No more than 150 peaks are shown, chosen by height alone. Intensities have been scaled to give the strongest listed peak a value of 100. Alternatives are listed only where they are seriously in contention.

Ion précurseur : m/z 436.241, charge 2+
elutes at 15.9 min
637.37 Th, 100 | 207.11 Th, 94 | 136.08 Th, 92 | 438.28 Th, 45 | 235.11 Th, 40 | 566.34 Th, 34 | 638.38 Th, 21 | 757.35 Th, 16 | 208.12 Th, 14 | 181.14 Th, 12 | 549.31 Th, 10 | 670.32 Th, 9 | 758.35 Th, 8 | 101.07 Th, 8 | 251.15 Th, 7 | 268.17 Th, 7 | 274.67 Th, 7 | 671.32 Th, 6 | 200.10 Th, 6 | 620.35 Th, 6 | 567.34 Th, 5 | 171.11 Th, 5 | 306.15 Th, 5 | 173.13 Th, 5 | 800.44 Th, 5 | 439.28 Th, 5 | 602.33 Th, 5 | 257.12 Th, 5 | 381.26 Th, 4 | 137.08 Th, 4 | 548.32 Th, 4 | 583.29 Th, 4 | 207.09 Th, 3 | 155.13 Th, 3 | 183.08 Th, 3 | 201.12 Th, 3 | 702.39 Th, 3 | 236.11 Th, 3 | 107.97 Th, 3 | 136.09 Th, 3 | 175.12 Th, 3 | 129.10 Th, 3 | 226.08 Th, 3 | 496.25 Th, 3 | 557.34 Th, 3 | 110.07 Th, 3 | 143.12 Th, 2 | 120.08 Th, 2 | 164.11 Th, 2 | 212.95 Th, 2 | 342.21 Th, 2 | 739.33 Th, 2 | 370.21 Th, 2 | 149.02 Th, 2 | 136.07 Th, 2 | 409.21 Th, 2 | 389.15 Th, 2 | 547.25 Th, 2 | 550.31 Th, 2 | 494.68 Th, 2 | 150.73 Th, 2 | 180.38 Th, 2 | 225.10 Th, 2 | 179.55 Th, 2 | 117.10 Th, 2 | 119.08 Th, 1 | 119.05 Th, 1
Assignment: AYAQGISR(+6.02)
Assignment confidence: 0.99
Calculated monoisotopic mass: 870.4655 Da
Share of listed intensity explained: 83%
Backbone bonds with an ion: 7 of 7
Protein: Citrate synthase, mitochondrial (CS, O75390)
Residues: 184-191
Organism: Homo sapiens
Residues the ladder does not order: none
Annotation:
* 101.07 = imm Q
* 136.08 = imm Y
* 137.08 = imm Y+i
* 143.12 = internal GI-CO
* 164.11 = y1-NH3
* 171.11 = internal GI
* 173.13 = internal IS-CO
* 181.14 = y1
* 200.10 = internal AQ
* 201.12 = internal IS
* 207.11 = a2
* 208.12 = a2+i
* 235.11 = b2
* 236.11 = b2+i
* 251.15 = y2-NH3
* 257.12 = internal AQG
* 268.17 = y2
* 274.67 = y5-H2O^2
* 306.15 = b3
* 370.21 = internal AQGI
* 381.26 = y3
* 438.28 = y4
* 439.28 = y4+i
* 548.32 = y5-H2O
* 549.31 = y5-NH3
* 566.34 = y5
* 567.34 = y5+i
* 620.35 = y6-NH3
* 637.37 = y6
* 638.38 = y6+i
* 800.44 = y7

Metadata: organism=Homo sapiens. Experimental condition: strain: MKN-74; material: cells; health: stomach cancer; fraction: fraction 7. The protease here was trypsin. Recorded with HCD fragmentation (instrument: Q Exactive).